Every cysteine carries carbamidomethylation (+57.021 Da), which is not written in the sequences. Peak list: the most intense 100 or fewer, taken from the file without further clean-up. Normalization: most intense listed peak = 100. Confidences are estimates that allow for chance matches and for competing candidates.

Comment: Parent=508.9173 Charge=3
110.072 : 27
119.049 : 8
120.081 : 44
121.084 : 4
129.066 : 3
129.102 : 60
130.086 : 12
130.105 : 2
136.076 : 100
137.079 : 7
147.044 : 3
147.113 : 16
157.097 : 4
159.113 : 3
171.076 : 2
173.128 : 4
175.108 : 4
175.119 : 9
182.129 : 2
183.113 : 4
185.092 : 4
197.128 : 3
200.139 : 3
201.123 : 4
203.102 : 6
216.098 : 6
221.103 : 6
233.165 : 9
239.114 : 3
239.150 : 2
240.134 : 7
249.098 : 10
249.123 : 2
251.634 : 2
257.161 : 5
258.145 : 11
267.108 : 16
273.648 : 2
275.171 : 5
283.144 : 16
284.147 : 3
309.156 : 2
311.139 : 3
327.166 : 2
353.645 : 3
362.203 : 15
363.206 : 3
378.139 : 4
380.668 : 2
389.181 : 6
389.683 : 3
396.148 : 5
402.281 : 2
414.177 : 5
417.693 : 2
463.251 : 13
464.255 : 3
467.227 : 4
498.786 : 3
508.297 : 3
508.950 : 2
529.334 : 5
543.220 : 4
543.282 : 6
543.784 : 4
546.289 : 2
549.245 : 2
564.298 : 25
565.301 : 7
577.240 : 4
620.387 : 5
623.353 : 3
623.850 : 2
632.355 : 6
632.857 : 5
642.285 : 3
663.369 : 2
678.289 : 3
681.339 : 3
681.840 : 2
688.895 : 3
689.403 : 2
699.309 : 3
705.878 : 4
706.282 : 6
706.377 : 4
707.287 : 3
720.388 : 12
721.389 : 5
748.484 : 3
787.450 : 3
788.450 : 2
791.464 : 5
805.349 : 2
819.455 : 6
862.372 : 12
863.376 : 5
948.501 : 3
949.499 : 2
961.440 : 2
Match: YFEHEVGVTTSQK (secure, 99%)
Modified residues: none | Explained intensity: 78% | Cleavages seen: 12 of 12 | Taxon: Aliivibrio salmonicida | Order not shown by the fragments: none
Ion assignments:
mz,ion
147.113,y1
275.171,y2
362.203,y3
463.251,y4
564.298,y5
663.369,y6
720.388,y7
819.455,y8
948.501,y9
543.282,y10^2+
681.339,y12^2+
311.139,b2
577.240,b4
706.282,b5
353.645,b5^2+
805.349,b6
862.372,b7
961.440,b8
129.102,y1-H2O
130.086,y1-NH3
257.161,y2-H2O
258.145,y2-NH3
546.289,y5-H2O
273.648,y5-H2O^2+
283.144,a2
549.245,a4
678.289,a5
157.097,VG internal
173.128,VT-CO internal
175.108,TT-CO internal
183.113,VT-H2O internal
185.092,TT-H2O internal
201.123,VT internal
203.102,TT internal
216.098,SQ internal
239.114,EH-CO internal
249.098,EH-H2O internal
267.108,EH internal
378.139,EHE-H2O internal
396.148,EHE internal
414.177,FEH internal
543.220,FEHE internal
110.072,imm(H)
120.081,imm(F)
136.076,imm(Y)
121.084,imm(F) isotope
130.105,y1-H2O isotope
137.079,imm(Y) isotope
284.147,a2 isotope
363.206,y3 isotope
464.255,y4 isotope
543.784,y10^2+ isotope
565.301,y5 isotope
681.840,y12^2+ isotope
707.287,b5 isotope
721.389,y7 isotope
863.376,b7 isotope
949.499,y9 isotope

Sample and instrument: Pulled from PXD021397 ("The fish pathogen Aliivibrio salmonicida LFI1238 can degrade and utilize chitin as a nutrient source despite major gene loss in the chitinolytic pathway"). The biological source of the sample is Aliivibrio salmonicida LFI1238. Recorded for this sample: strain: LFI1238; medium: minimal medium with 1% beta-chitin as sole carbon source; time: mid-exponential phase. Enzyme used for proteolysis: trypsin. Acquisition details: instrument Q Exactive, fragmentation HCD.